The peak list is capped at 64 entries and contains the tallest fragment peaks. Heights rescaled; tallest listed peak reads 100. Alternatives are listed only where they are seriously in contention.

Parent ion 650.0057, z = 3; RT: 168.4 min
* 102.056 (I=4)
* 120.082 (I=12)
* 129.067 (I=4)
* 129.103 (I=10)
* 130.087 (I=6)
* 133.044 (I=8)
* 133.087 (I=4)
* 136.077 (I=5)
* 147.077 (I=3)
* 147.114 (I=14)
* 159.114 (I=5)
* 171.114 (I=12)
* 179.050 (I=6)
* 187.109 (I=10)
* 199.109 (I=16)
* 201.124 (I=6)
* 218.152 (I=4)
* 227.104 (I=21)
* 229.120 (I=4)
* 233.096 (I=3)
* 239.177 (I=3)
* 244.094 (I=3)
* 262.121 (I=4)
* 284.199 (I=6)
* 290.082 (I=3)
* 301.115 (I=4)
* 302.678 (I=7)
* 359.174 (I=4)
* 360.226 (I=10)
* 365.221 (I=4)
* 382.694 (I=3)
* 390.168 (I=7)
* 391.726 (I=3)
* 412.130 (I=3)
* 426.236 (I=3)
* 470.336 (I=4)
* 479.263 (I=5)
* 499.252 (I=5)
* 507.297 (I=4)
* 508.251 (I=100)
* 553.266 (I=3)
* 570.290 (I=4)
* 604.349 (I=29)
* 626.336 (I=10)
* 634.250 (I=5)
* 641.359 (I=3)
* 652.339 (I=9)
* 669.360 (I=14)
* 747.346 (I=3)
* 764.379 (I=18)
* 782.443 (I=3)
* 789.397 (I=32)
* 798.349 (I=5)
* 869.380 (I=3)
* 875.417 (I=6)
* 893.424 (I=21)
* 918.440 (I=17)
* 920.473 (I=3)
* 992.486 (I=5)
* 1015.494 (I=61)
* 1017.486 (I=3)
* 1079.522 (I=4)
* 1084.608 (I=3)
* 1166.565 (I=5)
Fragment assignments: {"y1": 147.11, "y4": 360.23, "y5": 507.30, "y6": 604.35, "y6^2": 302.68, "y7": 764.38, "y7^2": 382.69, "y8": 893.42, "y9": 992.49, "y10": 1079.52, "y11": 1166.57, "b5": 499.25, "b7": 669.36, "b8": 782.44, "y1-17": 130.09, "y7-17": 747.35, "y8-18": 875.42, "b7-17": 652.34, "a2": 129.10, "internal FGG": 262.12, "internal GLI": 284.20, "internal NEG": 301.12, "internal PFGG": 359.17, "imm E": 102.06, "imm F": 120.08, "imm C(cam)": 133.04}
Assignment: VGVNEGLISSVEC(+57.02)PFGGVK
Probability: 0.99
Modified residues: carbamidomethylation on C13 | Mass error: +9.3 ppm | Explained intensity: 35% | Bond coverage: 11 of 18 | Organism: Homo sapiens

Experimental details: Sample: Homo sapiens. Experimental condition: method: Q Exactive, LC-MS/MS. Acquired with HCD fragmentation.